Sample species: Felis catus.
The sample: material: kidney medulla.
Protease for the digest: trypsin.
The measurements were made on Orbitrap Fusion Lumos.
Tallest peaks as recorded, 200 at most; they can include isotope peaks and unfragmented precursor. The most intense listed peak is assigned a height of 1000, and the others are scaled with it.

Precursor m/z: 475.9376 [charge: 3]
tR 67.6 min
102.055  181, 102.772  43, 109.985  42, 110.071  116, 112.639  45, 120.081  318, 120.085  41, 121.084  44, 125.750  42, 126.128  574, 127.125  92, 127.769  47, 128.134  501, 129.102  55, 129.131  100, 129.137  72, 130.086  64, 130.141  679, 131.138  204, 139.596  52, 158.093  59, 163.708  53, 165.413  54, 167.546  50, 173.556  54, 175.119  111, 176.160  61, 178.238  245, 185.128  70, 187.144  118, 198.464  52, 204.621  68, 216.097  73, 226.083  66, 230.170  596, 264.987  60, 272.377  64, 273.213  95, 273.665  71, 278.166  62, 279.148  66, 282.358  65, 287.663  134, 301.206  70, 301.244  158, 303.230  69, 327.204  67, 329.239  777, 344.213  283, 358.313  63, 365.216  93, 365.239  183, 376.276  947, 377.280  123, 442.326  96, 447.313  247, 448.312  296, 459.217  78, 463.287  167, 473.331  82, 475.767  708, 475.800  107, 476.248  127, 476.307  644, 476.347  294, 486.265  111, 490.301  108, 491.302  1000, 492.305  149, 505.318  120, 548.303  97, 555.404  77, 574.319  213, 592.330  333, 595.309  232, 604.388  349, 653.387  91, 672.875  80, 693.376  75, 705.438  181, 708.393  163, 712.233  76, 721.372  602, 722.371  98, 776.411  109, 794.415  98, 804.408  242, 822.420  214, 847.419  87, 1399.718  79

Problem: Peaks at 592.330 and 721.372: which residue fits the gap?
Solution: A residue mass of 129.043, that of glutamate (E), matches the observed gap of 129.042.

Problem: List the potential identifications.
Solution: [+229.1629]-NFTETLDK[+229.1629] (prob. 99%)

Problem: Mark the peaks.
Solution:
  102.06 imm(E)
  120.08 imm(F)
  121.08 imm(F) isotope
  126.13 tag reporter
  127.13 tag reporter
  128.13 tag reporter
  129.13 tag reporter
  129.14 tag reporter
  130.14 tag reporter
  131.14 tag reporter
  230.17 cleaved tag
  344.21 b1
  376.28 y1
  377.28 y1 isotope
  463.29 a2
  491.30 y2
  492.31 y2 isotope
  574.32 b3-H2O
  592.33 b3
  604.39 y3
  693.38 a4
  705.44 y4
  721.37 b4
  722.37 b4 isotope
  804.41 b5-H2O
  822.42 b5

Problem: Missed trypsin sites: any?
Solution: Missed cleavages: none.

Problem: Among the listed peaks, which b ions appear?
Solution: b1, b3, b4 and b5.

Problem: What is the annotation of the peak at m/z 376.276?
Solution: The m/z 376.276 peak is y1, meaning the last residue (K), charge 1+.